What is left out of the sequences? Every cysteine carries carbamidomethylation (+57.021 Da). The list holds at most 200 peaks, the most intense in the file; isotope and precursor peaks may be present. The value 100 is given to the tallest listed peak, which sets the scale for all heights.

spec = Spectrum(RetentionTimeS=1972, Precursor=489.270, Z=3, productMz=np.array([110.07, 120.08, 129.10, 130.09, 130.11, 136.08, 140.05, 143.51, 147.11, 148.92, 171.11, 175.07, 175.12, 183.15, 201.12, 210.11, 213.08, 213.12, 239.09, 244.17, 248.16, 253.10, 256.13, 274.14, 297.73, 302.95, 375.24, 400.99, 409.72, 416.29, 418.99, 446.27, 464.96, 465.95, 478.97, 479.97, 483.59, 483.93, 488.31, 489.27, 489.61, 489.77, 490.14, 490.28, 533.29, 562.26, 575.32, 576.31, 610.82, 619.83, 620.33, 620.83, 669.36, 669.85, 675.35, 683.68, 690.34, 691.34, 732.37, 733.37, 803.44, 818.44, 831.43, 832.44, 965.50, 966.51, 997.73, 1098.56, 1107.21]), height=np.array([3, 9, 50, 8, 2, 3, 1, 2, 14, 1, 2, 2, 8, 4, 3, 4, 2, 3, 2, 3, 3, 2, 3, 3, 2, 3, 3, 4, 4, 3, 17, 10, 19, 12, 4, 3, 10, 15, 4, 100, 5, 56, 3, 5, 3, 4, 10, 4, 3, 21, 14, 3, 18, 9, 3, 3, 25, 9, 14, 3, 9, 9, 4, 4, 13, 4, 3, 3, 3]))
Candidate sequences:
1) KVSSVFKDEATVR	90%
Monoisotopic mass: 1464.7936 Da
Explained intensity: 48%
Bonds covered: 9 of 12
Organism: Homo sapiens
Observed mass: 1464.788 Da
Fragment ions: imm F 120.08, y1 175.12, internal VSS-H2O 256.13, internal VSS 274.14, y3 375.24, y7^2+ 409.72, y4 446.27, precursor-NH3^3+ 483.59, precursor-NH3^3+ 13C 483.93, precursor^3+ 489.27, precursor^3+ 13C 489.61, y5 575.32, y11-H2O^2+ 610.82, y11^2+ 619.83, y11^2+ 13C 620.33, y11^2+ 13C2 620.83, y12^2+ 669.36, y6 690.34, y6 13C 691.34, y7 818.44, y8 965.50, y8 13C 966.51

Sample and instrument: Taxonomy: Homo sapiens. Fragmented using HCD.